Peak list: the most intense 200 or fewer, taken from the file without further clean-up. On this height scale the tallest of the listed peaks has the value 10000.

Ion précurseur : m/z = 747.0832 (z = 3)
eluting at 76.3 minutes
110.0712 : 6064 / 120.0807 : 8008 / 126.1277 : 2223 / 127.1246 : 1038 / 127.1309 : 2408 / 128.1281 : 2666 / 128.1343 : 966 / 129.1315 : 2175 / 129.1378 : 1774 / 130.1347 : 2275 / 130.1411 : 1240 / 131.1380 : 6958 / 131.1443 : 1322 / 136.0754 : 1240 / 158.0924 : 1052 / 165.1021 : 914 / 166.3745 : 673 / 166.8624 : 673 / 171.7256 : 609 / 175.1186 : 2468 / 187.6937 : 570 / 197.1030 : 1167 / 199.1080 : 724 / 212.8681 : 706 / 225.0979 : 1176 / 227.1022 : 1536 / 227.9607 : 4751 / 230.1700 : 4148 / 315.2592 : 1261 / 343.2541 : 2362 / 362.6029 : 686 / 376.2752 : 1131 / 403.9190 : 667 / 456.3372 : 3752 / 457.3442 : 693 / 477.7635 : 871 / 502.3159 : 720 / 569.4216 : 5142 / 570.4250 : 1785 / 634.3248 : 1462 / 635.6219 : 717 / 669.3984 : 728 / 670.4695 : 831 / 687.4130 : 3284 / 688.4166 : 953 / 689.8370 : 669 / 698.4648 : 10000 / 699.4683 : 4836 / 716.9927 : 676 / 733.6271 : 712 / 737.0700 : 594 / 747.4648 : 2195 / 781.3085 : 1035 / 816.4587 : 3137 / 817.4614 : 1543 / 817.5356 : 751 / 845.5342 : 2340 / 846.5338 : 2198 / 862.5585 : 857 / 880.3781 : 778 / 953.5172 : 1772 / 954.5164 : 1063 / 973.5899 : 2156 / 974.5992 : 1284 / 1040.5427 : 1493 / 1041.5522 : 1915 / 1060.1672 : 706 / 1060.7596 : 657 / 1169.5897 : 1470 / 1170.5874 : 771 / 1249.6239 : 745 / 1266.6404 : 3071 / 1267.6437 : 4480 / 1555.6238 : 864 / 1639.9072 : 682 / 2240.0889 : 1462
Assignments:
110.0712  H immonium
120.0807  F immonium
126.1277  reporter ion
127.1246  reporter ion
127.1309  reporter ion
128.1281  reporter ion
128.1343  reporter ion
129.1315  reporter ion
129.1378  reporter ion
130.1347  reporter ion
130.1411  reporter ion
131.1380  reporter ion
131.1443  reporter ion
158.0924  y1-17
175.1186  y1
197.1030  int. SH-28
199.1080  int. PE-28
225.0979  int. SH
227.1022  int. PE
230.1700  intact tag
315.2592  a1
343.2541  b1
456.3372  b2
457.3442  b2 isotope
569.4216  b3
570.4250  b3 isotope
669.3984  y6-18
670.4695  a4
687.4130  y6
688.4166  y6 isotope
698.4648  b4
699.4683  b4 isotope
816.4587  y7
817.4614  y7 isotope
817.5356  a5
845.5342  b5
846.5338  b5 isotope
953.5172  y8
954.5164  y8 isotope
973.5899  b6
974.5992  b6 isotope
1040.5427  y9
1041.5522  y9 isotope
1169.5897  y10
1170.5874  y10 isotope
1249.6239  y11-17
1266.6404  y11
1267.6437  y11 isotope
Top hit: (tmt)-LILEFQPESHESNVLVR (firm)
Chemical formula: C98[13C]4H164N25[15N]O30
Theoretical neutral mass: 2238.2211 Da
Error: +3.0 ppm
Matched intensity: 81%
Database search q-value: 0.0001
Neutral mass: 2238.228 Da

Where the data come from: Sample source (organism): Drosophila melanogaster. Protease used: trypsin. Acquired on Orbitrap Fusion with HCD.